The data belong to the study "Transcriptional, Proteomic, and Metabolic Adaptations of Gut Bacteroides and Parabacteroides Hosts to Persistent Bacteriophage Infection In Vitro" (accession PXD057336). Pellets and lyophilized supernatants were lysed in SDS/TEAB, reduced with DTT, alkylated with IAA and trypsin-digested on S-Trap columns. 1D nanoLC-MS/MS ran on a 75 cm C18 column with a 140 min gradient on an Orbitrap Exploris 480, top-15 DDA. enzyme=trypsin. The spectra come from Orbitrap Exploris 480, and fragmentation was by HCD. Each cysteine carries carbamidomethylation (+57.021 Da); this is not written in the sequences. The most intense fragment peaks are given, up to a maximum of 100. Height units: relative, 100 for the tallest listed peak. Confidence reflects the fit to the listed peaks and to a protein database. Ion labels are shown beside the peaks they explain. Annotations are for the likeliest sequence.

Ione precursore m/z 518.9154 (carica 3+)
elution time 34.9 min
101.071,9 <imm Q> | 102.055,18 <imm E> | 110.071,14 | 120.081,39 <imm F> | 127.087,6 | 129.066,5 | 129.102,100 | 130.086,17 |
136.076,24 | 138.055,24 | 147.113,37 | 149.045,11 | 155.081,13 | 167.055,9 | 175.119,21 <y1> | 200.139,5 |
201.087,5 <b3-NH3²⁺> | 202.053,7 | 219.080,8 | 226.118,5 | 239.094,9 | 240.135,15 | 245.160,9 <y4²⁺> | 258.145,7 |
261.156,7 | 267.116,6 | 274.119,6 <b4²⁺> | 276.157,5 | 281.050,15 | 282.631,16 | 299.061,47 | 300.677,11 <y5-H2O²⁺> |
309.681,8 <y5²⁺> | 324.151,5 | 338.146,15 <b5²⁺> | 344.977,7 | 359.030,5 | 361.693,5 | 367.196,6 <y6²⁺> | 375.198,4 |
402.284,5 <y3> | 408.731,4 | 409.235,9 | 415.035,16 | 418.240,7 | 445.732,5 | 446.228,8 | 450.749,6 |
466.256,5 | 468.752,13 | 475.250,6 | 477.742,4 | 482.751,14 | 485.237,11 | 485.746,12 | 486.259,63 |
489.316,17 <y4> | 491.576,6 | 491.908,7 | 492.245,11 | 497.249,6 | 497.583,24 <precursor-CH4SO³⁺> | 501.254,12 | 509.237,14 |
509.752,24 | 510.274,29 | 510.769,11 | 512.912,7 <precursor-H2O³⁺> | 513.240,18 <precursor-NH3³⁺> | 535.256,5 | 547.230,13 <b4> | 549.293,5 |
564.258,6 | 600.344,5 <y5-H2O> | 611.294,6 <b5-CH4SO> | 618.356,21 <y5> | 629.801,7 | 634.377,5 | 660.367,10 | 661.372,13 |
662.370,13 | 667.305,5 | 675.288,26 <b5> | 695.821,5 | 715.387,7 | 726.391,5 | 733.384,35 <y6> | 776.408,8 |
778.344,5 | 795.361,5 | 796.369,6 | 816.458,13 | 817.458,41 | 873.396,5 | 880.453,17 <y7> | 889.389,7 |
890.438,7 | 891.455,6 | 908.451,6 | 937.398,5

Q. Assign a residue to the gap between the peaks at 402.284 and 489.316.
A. The gap amounts to 87.032; the matching residue is serine (S) at residue mass 87.032.

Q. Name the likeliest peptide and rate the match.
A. M[Oxidation]RNEQFDESVKR, probability 99%

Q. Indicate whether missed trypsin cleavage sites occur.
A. Yes; the enzyme missed 2, after R2 and K11.